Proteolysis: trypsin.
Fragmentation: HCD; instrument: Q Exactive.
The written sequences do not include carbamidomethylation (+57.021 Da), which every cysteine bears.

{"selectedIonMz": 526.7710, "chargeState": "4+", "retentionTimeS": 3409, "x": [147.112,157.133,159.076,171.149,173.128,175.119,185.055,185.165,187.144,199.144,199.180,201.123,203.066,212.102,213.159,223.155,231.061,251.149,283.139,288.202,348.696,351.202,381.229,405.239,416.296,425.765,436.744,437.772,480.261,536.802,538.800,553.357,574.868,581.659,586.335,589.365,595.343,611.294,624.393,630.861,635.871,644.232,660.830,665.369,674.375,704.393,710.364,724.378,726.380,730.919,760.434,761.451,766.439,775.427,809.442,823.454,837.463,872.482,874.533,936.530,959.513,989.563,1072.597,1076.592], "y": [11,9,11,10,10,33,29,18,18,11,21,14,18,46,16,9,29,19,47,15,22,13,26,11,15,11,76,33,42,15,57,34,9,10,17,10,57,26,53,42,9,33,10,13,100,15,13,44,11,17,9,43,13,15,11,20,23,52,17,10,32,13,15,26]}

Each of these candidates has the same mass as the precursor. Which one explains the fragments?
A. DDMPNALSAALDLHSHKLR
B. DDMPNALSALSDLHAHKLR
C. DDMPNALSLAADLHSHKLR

B
Looking at matched b and y ions, we get 13 for A, 21 for B and 14 for C.

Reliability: 99%
Fragment matches:
internal-SA	159.076
internal-LS-28	173.128
y1	175.119
internal-LS	201.123
a2	203.066
internal-PN	212.102
internal-LH-28	223.155
b2	231.061
internal-LH	251.149
internal-PNA	283.139
y2	288.202
y6^2	381.229
y3	416.296
y7^2	437.772
y9^2	538.800
y4	553.357
y16^3	581.659
y10-18^2	586.335
y10^2	595.343
y5	624.393
y11^2	630.861
b6	644.232
y12-18^2	665.369
y12^2	674.375
y13^2	730.919
y6	761.451
y14^2	766.439
y15^2	823.454
y7	874.533
y8	989.563
y9	1076.592